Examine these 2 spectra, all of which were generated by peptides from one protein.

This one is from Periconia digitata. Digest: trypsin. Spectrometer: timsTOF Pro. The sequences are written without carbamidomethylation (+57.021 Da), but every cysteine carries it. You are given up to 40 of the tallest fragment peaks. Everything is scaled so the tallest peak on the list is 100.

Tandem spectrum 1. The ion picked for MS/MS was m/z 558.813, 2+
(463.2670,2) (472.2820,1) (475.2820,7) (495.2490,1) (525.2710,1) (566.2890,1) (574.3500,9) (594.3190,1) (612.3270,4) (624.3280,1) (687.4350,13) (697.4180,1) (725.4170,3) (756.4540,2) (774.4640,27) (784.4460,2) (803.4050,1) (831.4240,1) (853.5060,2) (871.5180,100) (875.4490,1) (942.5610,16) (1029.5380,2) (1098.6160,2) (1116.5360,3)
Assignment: SSAPSLVSQIK
Confidence: 0.99
Fragment assignments: 463.27 is y9-NH3++, 475.28 is y4, 574.35 is y5, 612.33 is internal PSLVSQ, 624.33 is b7-H2O, 687.44 is y6, 756.45 is y7-H2O, 774.46 is y7, 853.51 is y8-H2O, 871.52 is y8, 942.56 is y9

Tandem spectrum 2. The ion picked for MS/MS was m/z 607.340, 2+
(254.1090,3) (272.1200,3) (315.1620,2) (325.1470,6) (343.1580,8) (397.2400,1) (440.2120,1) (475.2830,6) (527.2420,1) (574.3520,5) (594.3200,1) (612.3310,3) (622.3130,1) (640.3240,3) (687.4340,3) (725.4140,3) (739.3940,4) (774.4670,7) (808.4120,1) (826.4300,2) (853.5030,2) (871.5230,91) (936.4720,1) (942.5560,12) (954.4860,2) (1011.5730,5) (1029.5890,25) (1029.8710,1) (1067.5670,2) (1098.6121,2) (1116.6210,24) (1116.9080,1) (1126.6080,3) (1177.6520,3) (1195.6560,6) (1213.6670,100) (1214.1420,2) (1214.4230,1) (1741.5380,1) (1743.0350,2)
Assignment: PSSAPSLVSQIK
Confidence: 0.99
Fragment assignments: 254.11 is b3-H2O, 272.12 is b3, 315.16 is a4, 325.15 is b4-H2O, 343.16 is b4, 397.24 is internal PSLV, 440.21 is b5, 475.28 is y4, 527.24 is b6, 574.35 is y5, 612.33 is a7, 622.31 is b7-H2O, 640.32 is b7, 687.43 is y6, 739.39 is b8, 774.47 is y7, 808.41 is b9-H2O, 826.43 is b9, 853.50 is y8-H2O, 871.52 is y8, 936.47 is b10-H2O, 942.56 is y9, 954.49 is b10, 1011.57 is y10-H2O, 1029.59 is y10, 1067.57 is b11, 1098.61 is y11-H2O, 1116.62 is y11, 1213.67 is prec

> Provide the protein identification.
Superoxide dismutase (PDIGIT_LOCUS9213, A0A9W4UK25).

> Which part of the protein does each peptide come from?
PSSAPSLVSQIK (127-138), SSAPSLVSQIK (128-138).

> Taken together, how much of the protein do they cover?
Residues covered: 12; residues in the protein: 249; coverage: 5%.